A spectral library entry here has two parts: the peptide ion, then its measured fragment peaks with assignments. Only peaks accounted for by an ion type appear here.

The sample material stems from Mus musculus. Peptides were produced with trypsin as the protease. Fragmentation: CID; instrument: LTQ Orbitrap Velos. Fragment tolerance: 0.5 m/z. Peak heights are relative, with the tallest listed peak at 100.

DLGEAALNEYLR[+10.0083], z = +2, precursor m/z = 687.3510
229.2 4 b2
258.2 9 a3
286.2 5 b3
298.4 7 y2
387.3 5 a4
397.4 4 b4-H2O
415.3 11 b4
461.4 27 y3
480.4 5 y8++
486.3 12 b5
539.3 17 b6-H2O
540.3 4 b6-H2O iso1
557.3 41 b6
558.4 7 b6 iso1
564.5 12 y10-H2O++
572.4 5 y4-H2O
573.5 17 y10++ or y4-NH3
590.5 30 y4
591.4 4 y4 iso1
642.6 5 a7
652.5 15 b7-H2O
653.5 8 b7-H2O iso1
704.5 100 y5
705.5 20 y5 iso1
766.4 3 b8-H2O
767.5 6 b8-NH3
784.5 8 b8
817.6 89 y6
818.6 26 y6 iso1
888.6 84 y7
889.6 18 y7 iso1
896.6 4 b9-NH3
913.6 11 b9
914.7 4 b9 iso1
959.7 81 y8
960.7 17 y8 iso1
1059.6 4 b10-NH3
1076.6 6 b10
1088.7 7 y9
1145.8 21 y10
1146.6 9 y10 iso1
1172.6 5 b11-NH3
1189.6 10 b11
1190.7 4 b11 iso1
Confidence: 0.99

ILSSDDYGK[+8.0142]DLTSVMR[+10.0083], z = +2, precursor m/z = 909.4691
502.4 17 y4
585.4 11 y5-H2O or y10-H2O++
594.6 7 y10++
603.5 18 y5
613.4 8 b6-H2O
631.5 11 b6
700.4 8 y12-H2O++
709.7 10 y12++
716.5 45 y6
717.7 13 y6 iso1
752.9 8 y13++
796.4 100 y14++
831.5 50 y7
832.5 19 y7 iso1
853.2 21 y15++
987.8 7 b9
1006.7 10 y9-H2O
1024.7 86 y9
1025.7 19 y9 iso1
1102.6 10 b10
1103.6 8 b10 iso1
1187.8 66 y10
1188.6 34 y10 iso1
1302.8 25 y11
1303.7 8 y11 iso1
1417.7 7 y12
1591.8 10 y14
Confidence: 0.99

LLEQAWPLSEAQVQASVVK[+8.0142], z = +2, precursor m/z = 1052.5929
484.4 2 b4
538.4 2 b5-NH3
555.4 3 b5
639.5 2 y6
682.5 3 y13++
713.4 3 a6
723.5 2 b6-H2O
738.7 3 y7
741.5 13 b6
742.5 5 b6 iso1
866.6 2 y8
937.8 6 y9
938.7 2 y9 iso1
939.8 3 y17++
951.6 2 b8
1066.7 2 y10
1153.7 5 y11
1154.7 4 y11 iso1
1167.8 3 b10
1266.8 3 y12
1363.8 100 y13
1364.8 40 y13 iso1
1465.9 2 b13
1550.0 13 y14
1550.9 10 y14 iso1
1593.9 2 b14
1595.0 2 b14 iso1
1620.9 7 y15
1621.9 2 y15 iso1
Confidence: 0.99

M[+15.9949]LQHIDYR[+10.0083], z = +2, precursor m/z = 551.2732
330.3 7 y2-H2O
348.3 100 y2
389.3 5 b3
463.3 7 y3
576.4 7 y4
639.5 5 b5
713.5 17 y5
714.4 5 y5 iso1
754.4 81 b6
755.4 25 b6 iso1
841.5 6 y6
Confidence: 0.99

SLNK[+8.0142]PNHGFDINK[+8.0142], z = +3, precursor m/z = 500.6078
155.2 7 y1
173.2 37 a2
201.2 13 b2
365.4 8 y3-NH3
382.3 34 y3
400.5 7 b7++
419.8 9 y7++ or b8-H2O++
516.5 31 y9-H2O++
525.5 27 y9++
559.9 31 b10++
593.7 12 y10++
607.6 7 b11-H2O++
650.6 100 y11++
673.7 14 b12++
701.5 38 y6
702.5 10 y6 iso1
1049.7 9 y9
Confidence: 0.99